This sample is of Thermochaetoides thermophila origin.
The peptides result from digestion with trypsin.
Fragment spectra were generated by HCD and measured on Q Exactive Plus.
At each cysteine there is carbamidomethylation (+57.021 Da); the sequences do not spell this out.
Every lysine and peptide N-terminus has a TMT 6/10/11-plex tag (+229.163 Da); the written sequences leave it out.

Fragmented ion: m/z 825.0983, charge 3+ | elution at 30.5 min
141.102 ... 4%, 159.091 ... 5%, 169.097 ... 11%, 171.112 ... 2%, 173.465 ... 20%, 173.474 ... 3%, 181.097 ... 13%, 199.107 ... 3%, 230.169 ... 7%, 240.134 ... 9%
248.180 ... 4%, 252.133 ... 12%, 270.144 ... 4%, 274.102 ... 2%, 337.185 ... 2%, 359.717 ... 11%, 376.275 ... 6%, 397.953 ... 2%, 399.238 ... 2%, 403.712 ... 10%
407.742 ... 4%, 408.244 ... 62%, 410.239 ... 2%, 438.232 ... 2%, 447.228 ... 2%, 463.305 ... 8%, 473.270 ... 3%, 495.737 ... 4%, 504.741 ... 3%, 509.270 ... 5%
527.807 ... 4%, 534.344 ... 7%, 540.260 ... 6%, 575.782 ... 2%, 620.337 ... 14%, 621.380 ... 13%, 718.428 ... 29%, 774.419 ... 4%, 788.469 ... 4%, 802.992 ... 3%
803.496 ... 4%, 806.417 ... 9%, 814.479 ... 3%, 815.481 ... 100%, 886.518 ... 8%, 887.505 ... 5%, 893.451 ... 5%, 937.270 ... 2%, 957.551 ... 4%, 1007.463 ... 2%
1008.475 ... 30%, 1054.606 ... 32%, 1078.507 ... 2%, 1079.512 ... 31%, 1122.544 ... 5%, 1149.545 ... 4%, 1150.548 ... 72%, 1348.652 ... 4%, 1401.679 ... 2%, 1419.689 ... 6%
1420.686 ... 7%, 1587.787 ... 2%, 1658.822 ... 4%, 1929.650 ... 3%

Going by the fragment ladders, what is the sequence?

In neutral form, the 3+ precursor at m/z 825.0983 has a mass of 2472.273 Da.

The y ladder begins at 19.018 (water plus a proton) and is read from the C-terminus:
y1 376.275: +357.257 = K(+229.16)
y2 463.305: +87.030 = S
y3 534.344: +71.039 = A
y4 621.380: +87.036 = S
y5 718.428: +97.048 = P
y6 815.481: +97.053 = P
y7 886.518: +71.037 = A
y8 957.551: +71.033 = A
y9 1054.606: +97.055 = P
End of the y ladder to MH+: 1418.67 = a gap, not read here

Start at 1.007 (a proton) and follow the b series from the N-terminus:
b2 473.270: +472.263 = a gap that may be D + Q, or E + N, or G + W, after taking off the terminal +229.16 (this step gives no order)
b3 620.337: +147.067 = F
b4 806.417: +186.080 = W
b5 893.451: +87.034 = S
b6 1008.475: +115.024 = D
b7 1079.512: +71.037 = A
b8 1150.548: +71.036 = A
b10 1348.652: +198.104 = a gap that may be P + T (this step gives no order)
b11 1419.689: +71.037 = A
b13 1587.787: +168.098 = a gap that may be A + P (this step gives no order)
b14 1658.822: +71.035 = A

That gives {472.263}FWSDAA{198.104}APAAPPSASK; these steps do not settle the rest.

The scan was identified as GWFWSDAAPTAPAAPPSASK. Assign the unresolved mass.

472.263 = [+229.1629]-GW (calculated 472.264)
198.104 = PT (calculated 198.100)
Peptide mass: 2472.284 Da (calculated).

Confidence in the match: 0.99
Fragment annotation:
y1+	376.275
y2+	463.305
y3+	534.344
y4+	621.380
y5+	718.428
y5++	359.717
y6+	815.481
y6++	408.244
y7+	886.518
y8+	957.551
y9+	1054.606
y9++	527.807
b2+	473.270
b3+	620.337
b4+	806.417
b5+	893.451
b6+	1008.475
b7+	1079.512
b8+	1150.548
b10+	1348.652
b11+	1419.689
b13+	1587.787
b14+	1658.822
y6-H2O++	399.238
b11-H2O+	1401.679
internal AP-CO	141.102
internal AP	169.097
internal PT-CO	171.112
internal PT-H2O	181.097
internal PT	199.107
internal AAP	240.134
internal APT-H2O	252.133
internal APT	270.144
internal SDA	274.102
internal PAAP	337.185
internal PTAPA	438.232
internal PTAPAA	509.270
W immonium	159.091
intact tag	230.169
b11+ isotope	1420.686